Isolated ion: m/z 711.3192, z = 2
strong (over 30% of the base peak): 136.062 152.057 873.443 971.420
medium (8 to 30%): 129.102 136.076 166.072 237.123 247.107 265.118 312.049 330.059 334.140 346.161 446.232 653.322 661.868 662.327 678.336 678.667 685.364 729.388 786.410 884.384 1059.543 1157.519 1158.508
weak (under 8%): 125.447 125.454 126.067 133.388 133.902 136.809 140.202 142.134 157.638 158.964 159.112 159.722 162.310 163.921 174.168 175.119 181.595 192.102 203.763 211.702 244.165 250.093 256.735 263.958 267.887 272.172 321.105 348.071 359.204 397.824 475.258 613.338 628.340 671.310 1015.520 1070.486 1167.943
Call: YTSVSGTS(+79.97)LSSPR - 0.85; or YTSVSGT(+79.97)SLSSPR - 0.05; or YTSVSGTSLS(+79.97)SPR - 0.05
These differ only in where the modification sits.
Modified residues: phosphorylation on S8
Elemental formula: C56H93N16O25P
Calculated monoisotopic mass: 1420.6235 Da
Precursor error: +0.2 ppm
Share of listed intensity explained: 37%
Measured neutral mass: 1420.624 Da
Fragment matches (top candidate): 136.076 (immonium Y), 175.119 (y1), 237.123 (a2), 247.107 (b2-H2O), 265.118 (b2), 272.172 (y2), 334.140 (b3-H2O), 359.204 (y3), 446.232 (y4), 628.340 (y6-H3PO4), 662.327 (prec-H3PO4²⁺), 729.388 (y7-H3PO4), 786.410 (y8-H3PO4), 873.443 (y9-H3PO4), 884.384 (y8), 971.420 (y9), 1059.543 (y11-H3PO4), 1070.486 (y10), 1157.519 (y11), 1158.508 (y11 isotope)

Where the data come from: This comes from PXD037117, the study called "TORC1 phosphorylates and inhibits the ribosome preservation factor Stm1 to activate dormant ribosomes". The study's record names Saccharomyces cerevisiae and Homo sapiens. Recorded for this sample: extract: phosphopeptides (Fe(III)-IMAC enrichment). Measured on Orbitrap Fusion Lumos.